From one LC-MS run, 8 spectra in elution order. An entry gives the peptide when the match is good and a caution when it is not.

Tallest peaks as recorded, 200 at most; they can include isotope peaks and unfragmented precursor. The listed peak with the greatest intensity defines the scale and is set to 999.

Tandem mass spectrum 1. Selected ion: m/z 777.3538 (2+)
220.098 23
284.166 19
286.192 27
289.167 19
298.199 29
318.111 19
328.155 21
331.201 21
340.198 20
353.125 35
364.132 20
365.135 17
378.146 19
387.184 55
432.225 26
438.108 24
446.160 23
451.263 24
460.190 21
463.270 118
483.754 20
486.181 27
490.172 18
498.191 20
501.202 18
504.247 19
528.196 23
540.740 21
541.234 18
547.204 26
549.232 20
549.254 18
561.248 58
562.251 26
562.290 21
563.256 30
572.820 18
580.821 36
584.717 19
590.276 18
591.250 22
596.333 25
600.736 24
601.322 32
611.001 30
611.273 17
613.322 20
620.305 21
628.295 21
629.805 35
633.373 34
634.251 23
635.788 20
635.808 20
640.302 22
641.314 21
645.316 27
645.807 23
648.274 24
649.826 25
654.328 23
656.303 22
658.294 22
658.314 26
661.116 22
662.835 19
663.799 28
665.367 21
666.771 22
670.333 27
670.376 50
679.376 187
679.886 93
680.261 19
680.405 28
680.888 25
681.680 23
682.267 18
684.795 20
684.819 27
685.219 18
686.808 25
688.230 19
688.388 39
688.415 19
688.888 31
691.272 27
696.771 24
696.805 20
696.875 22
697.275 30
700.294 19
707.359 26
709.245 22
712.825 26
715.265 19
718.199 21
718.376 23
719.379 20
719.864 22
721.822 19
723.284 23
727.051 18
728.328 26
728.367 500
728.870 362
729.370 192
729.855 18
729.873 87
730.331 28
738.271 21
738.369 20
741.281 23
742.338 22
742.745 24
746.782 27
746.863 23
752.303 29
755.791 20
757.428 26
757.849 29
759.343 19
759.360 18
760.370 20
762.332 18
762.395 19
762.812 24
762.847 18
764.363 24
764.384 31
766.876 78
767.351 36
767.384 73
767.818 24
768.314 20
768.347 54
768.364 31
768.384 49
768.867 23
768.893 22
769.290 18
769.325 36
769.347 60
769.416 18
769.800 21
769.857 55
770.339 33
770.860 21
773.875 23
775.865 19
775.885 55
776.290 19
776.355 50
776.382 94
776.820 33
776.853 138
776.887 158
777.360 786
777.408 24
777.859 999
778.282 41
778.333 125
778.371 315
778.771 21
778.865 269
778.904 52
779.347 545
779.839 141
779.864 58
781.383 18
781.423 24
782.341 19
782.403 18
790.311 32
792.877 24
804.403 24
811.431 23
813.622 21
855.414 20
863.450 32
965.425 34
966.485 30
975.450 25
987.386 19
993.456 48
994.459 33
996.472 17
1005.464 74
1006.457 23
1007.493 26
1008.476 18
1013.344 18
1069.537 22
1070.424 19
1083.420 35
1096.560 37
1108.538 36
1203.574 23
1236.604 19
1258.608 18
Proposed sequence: DGN[Deamidated]GTTSGVGTGSSVEK
P(correct): 35%
Other candidates: none of these [65%]
Peak annotations:
  768.347 p-H2O^2+
  1108.538 y12
  863.450 y9
  790.311 b9
  764.384 y8
  547.204 b6
  432.225 y9^2+
  707.359 y7
  1007.493 y11
  446.160 b5
  504.247 y11^2+
  987.386 b12-H2O
  762.332 a9

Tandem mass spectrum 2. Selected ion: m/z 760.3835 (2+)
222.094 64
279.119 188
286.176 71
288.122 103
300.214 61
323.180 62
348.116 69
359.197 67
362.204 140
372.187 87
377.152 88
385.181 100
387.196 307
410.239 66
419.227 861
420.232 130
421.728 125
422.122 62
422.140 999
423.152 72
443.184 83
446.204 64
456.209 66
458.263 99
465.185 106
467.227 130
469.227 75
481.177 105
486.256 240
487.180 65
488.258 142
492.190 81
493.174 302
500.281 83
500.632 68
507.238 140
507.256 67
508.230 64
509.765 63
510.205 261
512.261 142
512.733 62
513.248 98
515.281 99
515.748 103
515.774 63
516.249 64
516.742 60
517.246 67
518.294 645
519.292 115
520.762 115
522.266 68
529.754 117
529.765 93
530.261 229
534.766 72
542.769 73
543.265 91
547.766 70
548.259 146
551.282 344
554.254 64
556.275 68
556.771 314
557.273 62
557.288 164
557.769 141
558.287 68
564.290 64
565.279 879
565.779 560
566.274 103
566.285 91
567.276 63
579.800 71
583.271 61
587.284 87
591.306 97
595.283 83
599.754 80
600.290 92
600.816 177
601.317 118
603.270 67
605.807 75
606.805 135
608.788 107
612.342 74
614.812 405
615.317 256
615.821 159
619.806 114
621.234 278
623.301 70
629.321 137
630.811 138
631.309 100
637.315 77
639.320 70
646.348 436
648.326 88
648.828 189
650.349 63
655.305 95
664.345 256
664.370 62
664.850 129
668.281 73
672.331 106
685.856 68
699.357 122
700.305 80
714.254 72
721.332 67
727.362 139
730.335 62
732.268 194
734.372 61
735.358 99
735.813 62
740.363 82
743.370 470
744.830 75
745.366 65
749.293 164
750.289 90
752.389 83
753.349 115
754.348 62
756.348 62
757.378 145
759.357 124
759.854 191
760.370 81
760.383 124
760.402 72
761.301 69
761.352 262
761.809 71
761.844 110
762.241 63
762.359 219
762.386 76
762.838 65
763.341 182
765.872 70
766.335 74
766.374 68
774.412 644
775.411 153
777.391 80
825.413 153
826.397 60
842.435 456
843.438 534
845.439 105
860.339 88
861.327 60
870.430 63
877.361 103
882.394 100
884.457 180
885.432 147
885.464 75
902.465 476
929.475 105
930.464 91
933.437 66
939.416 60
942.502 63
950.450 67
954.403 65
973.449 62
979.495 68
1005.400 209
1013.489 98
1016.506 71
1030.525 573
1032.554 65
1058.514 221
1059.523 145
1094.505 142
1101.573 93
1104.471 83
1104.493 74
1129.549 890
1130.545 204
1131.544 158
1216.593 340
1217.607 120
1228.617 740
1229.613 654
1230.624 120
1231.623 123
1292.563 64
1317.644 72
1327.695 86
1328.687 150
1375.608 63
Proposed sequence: TKEQANAVSEAVVSS
P(correct): 99%
Modifications: none; Calculated monoisotopic mass: 1518.7526 Da; Mass error: -0.1 ppm; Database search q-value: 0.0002; Cleavage: one end was not made by the enzyme; Order not shown by the fragments: T1-E3, Q4-N6
Peak annotations:
  1129.549 b11
  565.279 b11^2+
  1228.617 b12
  1229.613 b12 M+1
  565.779 b11^2+ M+1
  743.370 b7
  842.435 b8
  614.812 b12^2+
  556.771 b11-NH3^2+
  664.345 b13^2+
  615.317 b12^2+ M+1
  1058.514 b10
  1130.545 b11 M+1
  615.821 b12^2+ M+2
  1131.544 b11 M+2
  825.413 b8-NH3
  1059.523 b10 M+1
  664.850 b13^2+ M+1
  421.728 b8^2+
  760.383 p^2+
  1231.623 b12 M+3
  699.357 b14-NH3^2+
  1230.624 b12 M+2
  529.754 b10^2+
  520.762 b10-H2O^2+
  672.331 b6
  929.475 b9
  288.122 int SEA
  385.181 int QANA
  591.306 y6
  655.305 b6-NH3
  566.285 b11^2+ M+2
  372.187 b7^2+
  1327.695 b13
  777.391 y8
  605.807 b12-H2O^2+
  286.176 int VVS
  1016.506 y11-NH3
  556.275 b11-H2O^2+
  359.197 b3
  557.273 b11-NH3^2+ M+1

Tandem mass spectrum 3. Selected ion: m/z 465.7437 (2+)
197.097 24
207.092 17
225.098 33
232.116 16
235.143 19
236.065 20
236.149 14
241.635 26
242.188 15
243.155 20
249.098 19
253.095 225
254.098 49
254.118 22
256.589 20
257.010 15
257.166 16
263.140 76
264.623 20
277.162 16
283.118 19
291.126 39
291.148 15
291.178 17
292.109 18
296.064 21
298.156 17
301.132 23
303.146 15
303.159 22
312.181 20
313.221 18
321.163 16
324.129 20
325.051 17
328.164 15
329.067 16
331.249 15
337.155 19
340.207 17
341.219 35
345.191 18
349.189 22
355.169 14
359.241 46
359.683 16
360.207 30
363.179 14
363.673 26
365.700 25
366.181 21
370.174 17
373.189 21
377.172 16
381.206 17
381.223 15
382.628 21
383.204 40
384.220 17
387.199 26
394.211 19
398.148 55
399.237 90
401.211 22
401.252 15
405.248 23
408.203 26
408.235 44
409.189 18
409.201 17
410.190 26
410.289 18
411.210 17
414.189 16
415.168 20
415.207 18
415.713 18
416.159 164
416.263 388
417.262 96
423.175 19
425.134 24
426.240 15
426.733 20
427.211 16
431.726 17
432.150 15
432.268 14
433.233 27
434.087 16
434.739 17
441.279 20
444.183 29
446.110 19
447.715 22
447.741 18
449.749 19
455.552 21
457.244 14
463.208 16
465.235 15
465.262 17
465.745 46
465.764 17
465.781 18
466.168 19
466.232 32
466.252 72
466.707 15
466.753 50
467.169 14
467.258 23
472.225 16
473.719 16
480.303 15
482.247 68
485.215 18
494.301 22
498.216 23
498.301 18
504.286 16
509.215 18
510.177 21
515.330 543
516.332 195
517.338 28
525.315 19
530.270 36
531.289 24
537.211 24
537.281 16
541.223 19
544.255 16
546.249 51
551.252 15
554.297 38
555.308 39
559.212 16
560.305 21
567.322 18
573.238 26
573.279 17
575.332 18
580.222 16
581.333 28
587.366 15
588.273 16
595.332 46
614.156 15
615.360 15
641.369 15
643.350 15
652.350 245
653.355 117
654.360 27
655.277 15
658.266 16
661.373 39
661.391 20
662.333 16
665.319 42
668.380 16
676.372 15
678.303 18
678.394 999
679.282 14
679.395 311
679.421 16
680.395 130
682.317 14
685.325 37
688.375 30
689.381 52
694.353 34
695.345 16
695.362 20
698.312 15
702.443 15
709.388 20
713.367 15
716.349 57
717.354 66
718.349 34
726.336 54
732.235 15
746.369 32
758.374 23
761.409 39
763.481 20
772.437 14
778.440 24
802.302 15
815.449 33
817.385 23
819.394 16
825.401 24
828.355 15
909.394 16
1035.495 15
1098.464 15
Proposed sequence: DHYVGIAR
P(correct): 99%
Modifications: none; Calculated monoisotopic mass: 929.4719 Da; Mass error: +1.0 ppm; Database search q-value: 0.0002; Cleavage: one end was not made by the enzyme; Order not shown by the fragments: A7-R8
Peak annotations:
  678.394 y6
  515.330 y5
  416.263 y4
  679.395 y6 M+1
  253.095 b2
  516.332 y5 M+1
  416.159 b3
  680.395 y6 M+2
  417.262 y4 M+1
  399.237 y4-NH3
  263.140 int YV
  398.148 b3-H2O
  254.098 b2 M+1
  465.745 p^2+
  359.241 y3
  408.235 y7^2+
  661.373 y6-NH3
  685.325 b6
  341.219 int VGIA
  225.098 a2
  815.449 y7
  517.338 y5 M+2
  301.132 int HY
  235.143 int YV-CO
  498.301 y5-NH3

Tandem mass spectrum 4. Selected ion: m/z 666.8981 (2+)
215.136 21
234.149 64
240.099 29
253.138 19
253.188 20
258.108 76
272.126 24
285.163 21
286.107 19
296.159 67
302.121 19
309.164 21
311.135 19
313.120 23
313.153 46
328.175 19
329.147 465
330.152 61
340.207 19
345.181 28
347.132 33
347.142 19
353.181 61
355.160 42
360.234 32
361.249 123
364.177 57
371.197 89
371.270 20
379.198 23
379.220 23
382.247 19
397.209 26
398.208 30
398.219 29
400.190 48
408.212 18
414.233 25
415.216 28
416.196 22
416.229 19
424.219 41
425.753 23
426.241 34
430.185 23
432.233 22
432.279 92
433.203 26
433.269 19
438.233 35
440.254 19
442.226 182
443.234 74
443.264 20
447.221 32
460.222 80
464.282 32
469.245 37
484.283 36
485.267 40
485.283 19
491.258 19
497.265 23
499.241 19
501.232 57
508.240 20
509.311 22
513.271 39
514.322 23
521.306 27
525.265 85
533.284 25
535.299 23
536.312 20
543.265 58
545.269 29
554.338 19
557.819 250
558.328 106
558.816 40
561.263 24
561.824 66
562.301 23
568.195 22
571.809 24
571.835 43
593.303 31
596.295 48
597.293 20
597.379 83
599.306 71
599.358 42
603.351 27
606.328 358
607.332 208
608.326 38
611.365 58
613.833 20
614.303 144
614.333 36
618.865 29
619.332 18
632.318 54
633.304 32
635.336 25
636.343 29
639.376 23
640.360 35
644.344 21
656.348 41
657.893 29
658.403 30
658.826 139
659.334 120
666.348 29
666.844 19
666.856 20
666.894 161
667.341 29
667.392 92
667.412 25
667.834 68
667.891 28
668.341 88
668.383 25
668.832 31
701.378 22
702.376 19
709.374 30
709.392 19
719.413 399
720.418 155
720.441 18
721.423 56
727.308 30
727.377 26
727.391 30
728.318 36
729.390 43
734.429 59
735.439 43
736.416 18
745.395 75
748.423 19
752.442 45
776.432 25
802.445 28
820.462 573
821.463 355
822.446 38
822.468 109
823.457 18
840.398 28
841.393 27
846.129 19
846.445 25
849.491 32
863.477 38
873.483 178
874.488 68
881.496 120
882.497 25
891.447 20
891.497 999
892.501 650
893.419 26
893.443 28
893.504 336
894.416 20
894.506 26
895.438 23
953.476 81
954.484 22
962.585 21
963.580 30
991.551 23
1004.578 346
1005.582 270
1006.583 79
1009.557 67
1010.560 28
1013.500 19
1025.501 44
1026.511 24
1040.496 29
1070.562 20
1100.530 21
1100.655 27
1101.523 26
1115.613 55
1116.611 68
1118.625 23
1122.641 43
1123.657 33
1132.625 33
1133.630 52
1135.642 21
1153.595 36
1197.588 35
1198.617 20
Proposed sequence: PLIQFHLLHSK
P(correct): 85%
Other candidates: none of these [15%]
Modifications: none; Calculated monoisotopic mass: 1331.7714 Da; Mass error: +7.7 ppm; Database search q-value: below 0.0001; Cleavage: one end was not made by the enzyme; Order not shown by the fragments: P1-L2, S10-K11
Peak annotations:
  666.894 p^2+
  881.496 y7
  667.392 p^2+ M+1
  371.197 y3
  597.379 y5
  1009.557 y8
  561.824 y9^2+
  234.149 y2
  734.429 y6
  735.439 y6 M+1
  1122.641 y9
  599.358 b5
  863.477 y7-H2O
  484.283 y4
  849.491 b7
  657.893 p-H2O^2+
  667.891 p^2+ M+2
  1010.560 y8 M+1
  882.497 y7 M+1
  991.551 y8-H2O
  962.585 b8
  485.283 y4 M+1
  736.416 b6

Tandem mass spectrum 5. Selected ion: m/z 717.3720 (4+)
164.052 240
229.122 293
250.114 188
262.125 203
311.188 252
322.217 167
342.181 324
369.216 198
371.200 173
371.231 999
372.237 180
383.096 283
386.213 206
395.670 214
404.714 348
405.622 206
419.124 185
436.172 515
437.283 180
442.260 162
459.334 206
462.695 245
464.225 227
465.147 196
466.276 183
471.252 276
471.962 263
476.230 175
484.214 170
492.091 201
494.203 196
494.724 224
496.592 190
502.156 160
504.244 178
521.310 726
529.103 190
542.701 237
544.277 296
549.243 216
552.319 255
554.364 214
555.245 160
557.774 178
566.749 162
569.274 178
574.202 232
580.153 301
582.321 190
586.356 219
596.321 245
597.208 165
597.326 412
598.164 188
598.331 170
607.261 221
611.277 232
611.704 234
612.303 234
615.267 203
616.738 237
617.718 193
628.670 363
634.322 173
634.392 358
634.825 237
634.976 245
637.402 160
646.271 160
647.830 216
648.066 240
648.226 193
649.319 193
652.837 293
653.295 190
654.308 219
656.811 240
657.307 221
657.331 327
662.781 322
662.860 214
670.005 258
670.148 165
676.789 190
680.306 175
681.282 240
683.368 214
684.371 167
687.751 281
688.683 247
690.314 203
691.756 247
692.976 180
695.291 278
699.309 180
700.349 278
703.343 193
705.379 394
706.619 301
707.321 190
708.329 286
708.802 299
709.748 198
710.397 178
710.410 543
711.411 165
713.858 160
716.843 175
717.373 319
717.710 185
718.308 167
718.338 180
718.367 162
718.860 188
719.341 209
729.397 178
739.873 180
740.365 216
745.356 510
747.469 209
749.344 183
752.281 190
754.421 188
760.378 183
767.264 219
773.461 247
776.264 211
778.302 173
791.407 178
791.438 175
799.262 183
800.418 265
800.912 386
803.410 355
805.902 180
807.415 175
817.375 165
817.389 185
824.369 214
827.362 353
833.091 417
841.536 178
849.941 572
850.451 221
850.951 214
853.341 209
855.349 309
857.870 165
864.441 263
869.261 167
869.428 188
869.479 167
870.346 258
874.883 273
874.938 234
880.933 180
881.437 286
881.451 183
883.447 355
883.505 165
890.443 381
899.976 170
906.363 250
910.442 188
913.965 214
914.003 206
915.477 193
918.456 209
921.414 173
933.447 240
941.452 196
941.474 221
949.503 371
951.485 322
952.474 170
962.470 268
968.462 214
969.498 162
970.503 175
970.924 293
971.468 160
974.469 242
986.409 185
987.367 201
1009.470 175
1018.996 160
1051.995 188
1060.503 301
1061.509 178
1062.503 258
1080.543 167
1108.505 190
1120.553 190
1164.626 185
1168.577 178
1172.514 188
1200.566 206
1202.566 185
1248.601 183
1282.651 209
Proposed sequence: KIEPELDGSAQVTSHDAST[Dehydrated]NGLINFIK
P(correct): 20%
Other candidates: KIEPELDGSAQVT[Dehydrated]SHDASTNGLINFIK [5%]; none of these [75%]
The fragments leave the site open.
Peak annotations (first sequence):
  371.231 b3
  521.310 y4
  849.941 y16^2+
  710.410 b6
  597.326 b5
  949.503 y18^2+
  634.392 y5
  404.714 b7-NH3^2+
  951.485 b9-H2O
  717.373 p^4+
  1060.503 b21^2+
  881.437 b17-NH3^2+
  471.252 y13^3+
  800.418 y15^2+
  864.441 b8-H2O
  933.447 b18^2+
  634.825 b12^2+ M+1
  913.965 y17^2+
  747.469 y6
  1051.995 b21-NH3^2+
  1248.601 y24^2+
  372.237 b3 M+1
  880.933 b17-H2O^2+
  791.407 y15-H2O^2+
  1168.577 b11
  807.415 b7-H2O
  970.503 b9 M+1
  634.322 b12^2+
  598.331 b5 M+1
  952.474 b9-NH3
  711.411 b6 M+1
  969.498 b9

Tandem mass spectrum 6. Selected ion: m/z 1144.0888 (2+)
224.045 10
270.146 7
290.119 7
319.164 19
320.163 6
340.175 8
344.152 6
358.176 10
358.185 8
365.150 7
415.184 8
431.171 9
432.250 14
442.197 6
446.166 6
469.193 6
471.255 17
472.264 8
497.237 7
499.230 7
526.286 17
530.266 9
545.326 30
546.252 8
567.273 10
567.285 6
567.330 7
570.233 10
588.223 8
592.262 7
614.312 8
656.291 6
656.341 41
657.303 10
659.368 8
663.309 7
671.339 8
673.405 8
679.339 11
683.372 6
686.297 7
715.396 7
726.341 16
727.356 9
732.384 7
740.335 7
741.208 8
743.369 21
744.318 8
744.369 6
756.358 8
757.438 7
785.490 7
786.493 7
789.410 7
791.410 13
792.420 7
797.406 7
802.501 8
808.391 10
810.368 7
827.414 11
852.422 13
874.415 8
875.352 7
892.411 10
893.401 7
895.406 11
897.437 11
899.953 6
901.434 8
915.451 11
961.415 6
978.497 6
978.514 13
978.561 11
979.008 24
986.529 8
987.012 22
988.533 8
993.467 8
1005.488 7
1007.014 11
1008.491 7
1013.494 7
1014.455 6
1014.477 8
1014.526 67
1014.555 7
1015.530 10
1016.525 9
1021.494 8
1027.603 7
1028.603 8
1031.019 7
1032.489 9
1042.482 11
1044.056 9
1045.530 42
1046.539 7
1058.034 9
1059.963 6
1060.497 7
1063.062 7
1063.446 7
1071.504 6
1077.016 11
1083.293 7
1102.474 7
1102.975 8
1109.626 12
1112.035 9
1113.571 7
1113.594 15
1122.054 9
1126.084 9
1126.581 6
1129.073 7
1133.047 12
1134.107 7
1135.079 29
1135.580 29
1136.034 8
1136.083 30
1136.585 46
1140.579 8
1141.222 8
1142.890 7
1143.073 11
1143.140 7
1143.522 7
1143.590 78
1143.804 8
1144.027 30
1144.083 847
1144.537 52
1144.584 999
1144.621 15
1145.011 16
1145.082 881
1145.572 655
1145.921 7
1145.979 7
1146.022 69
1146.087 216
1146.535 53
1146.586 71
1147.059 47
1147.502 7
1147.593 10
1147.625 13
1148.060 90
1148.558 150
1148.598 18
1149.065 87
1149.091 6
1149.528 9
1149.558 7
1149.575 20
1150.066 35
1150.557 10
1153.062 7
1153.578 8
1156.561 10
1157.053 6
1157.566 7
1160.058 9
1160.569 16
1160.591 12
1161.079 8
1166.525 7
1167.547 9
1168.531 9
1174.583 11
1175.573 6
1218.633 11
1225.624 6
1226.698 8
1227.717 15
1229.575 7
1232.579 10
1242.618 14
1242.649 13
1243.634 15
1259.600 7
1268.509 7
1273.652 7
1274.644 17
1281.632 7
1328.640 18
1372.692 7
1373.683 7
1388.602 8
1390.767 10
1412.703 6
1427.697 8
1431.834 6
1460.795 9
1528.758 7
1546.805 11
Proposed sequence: SINPDEAVAYGAAVQ[Deamidated]AAILIGDK
P(correct): 65%
Other candidates: none of these [35%]
Peak annotations:
  1136.585 p-H2O^2+ M+3
  545.326 y5
  1136.083 p-H2O^2+ M+2
  1135.580 p-H2O^2+ M+1
  1135.079 p-H2O^2+
  979.008 y20-NH3^2+ M+1
  987.012 y20^2+
  319.164 y3
  1227.717 y13
  432.250 y4
  978.514 y20-NH3^2+
  897.437 b9
  1042.482 b10-H2O
  808.391 b8-H2O
  1390.767 y14
  1044.056 y21^2+
  1028.603 y10
  1259.600 b13
  1060.497 b10
  656.291 b6

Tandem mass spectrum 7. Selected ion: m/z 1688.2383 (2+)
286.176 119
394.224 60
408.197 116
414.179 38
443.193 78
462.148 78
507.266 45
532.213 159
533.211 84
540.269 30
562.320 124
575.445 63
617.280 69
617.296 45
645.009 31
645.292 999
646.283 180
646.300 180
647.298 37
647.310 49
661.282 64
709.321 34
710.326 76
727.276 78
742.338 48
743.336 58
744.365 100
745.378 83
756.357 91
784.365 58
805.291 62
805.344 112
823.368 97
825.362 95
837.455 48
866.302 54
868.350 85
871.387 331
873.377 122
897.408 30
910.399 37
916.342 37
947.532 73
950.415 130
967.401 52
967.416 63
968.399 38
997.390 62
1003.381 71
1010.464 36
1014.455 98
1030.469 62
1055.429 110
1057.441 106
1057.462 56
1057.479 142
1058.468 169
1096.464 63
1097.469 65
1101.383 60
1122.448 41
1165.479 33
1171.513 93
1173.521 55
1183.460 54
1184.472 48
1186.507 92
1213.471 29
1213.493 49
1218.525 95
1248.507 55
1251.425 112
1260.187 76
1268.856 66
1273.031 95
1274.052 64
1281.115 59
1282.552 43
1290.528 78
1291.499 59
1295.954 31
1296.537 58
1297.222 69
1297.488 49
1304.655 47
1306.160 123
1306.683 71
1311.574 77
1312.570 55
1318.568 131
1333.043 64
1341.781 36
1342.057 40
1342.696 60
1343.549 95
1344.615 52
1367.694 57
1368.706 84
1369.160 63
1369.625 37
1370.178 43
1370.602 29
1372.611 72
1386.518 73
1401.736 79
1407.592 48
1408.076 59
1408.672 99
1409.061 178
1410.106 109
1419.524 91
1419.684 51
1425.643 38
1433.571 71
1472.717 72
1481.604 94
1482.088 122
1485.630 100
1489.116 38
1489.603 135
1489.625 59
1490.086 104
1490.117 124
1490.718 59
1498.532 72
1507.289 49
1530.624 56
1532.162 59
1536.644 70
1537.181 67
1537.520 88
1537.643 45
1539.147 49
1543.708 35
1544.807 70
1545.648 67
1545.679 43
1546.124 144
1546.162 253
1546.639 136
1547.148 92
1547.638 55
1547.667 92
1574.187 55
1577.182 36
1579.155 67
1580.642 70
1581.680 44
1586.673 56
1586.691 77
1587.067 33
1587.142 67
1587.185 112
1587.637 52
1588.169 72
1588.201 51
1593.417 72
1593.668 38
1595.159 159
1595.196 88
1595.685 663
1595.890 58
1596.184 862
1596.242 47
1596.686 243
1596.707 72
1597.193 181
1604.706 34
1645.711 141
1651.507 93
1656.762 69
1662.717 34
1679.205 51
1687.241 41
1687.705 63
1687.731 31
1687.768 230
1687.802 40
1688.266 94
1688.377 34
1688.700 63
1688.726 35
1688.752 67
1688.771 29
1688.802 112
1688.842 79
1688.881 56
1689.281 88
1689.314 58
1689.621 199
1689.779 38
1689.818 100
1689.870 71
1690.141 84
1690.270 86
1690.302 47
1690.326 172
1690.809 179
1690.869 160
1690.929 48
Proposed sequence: C[Propionamide]VEELPEWNFDGSSTLQSEGSNSDMYLVPA
P(correct): 90%
Modifications: propionamide on C1; Calculated monoisotopic mass: 3374.4595 Da; Mass error: +0.8 ppm; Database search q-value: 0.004; Cleavage: one end was not made by the enzyme; Order not shown by the fragments: C1-E4, D11-S18, E19-M25, Y26-L27, V28-A30
Peak annotations:
  645.292 b5
  871.387 b7
  646.300 b5 M+1
  532.213 b4
  1057.479 b8
  1318.568 b10
  562.320 y5
  286.176 y3
  1171.513 b9
  533.211 b4 M+1
  1679.205 p-H2O^2+
  742.338 b6
  617.296 a5
  1282.552 y12
  647.298 b5 M+2

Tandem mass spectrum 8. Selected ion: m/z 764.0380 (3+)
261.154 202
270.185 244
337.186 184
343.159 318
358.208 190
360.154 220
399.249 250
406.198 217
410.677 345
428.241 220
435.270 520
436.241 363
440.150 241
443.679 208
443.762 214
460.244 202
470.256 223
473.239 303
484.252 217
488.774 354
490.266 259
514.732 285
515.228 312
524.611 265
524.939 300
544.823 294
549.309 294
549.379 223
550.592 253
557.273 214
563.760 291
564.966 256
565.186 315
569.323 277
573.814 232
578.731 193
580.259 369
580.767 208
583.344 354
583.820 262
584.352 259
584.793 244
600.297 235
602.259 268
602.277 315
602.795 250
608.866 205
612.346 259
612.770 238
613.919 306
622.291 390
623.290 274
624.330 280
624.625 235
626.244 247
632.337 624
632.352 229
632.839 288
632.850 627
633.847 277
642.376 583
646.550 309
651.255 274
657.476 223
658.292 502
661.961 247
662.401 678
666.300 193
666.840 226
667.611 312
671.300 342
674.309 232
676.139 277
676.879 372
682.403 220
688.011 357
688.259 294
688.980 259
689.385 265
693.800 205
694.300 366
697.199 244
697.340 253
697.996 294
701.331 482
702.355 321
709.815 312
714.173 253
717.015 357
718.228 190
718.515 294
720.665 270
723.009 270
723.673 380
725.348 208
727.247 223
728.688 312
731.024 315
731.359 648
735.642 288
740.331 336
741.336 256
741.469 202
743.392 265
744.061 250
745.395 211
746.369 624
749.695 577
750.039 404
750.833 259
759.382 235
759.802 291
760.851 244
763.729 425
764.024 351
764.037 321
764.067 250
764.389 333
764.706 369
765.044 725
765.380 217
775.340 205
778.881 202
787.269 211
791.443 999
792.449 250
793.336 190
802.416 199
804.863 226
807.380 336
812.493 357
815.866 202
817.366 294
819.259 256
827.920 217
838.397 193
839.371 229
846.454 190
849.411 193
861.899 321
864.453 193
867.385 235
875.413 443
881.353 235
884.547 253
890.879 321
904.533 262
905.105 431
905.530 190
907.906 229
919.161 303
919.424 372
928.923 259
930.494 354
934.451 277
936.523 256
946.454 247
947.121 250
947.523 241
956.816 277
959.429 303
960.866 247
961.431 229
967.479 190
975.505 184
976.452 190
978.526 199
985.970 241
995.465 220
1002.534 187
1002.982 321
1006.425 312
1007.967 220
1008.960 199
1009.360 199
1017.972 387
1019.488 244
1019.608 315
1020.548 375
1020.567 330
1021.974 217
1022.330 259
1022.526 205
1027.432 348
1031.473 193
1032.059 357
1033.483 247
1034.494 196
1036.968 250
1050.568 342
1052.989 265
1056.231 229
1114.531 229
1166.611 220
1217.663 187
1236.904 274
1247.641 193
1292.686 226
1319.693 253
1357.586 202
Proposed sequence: VPTTGIIEYPFDLENIIFR and an iron(III) ion in place of three protons (+52.911 Da), position not fixed by the fragments
P(correct): 40%
Other candidates: none of these [60%]
Peak annotations:
  791.443 y6
  662.401 y5
  632.337 y10^2+
  435.270 y3
  1027.432 b9
  764.037 p^3+
  632.839 y10^2+ M+1
  569.323 b6
  583.820 y9^2+
  904.533 y7
  792.449 y6 M+1
  946.454 y15^2+
  270.185 a3
  804.863 y12^2+
  682.403 b7
  1166.611 y9
  443.762 y7-H2O^2+
  905.530 y7 M+1
  1002.534 y8-NH3

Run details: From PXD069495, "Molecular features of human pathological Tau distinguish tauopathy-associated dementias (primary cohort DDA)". Organism: Homo sapiens. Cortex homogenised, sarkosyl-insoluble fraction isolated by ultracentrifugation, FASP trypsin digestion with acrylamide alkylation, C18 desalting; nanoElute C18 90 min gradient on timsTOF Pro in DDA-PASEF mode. Sample details: material: cerebral cortex; clinical group: chronic traumatic encephalopathy; extract: sarkosyl-insoluble fraction. Protease used: trypsin. Run on timsTOF Pro.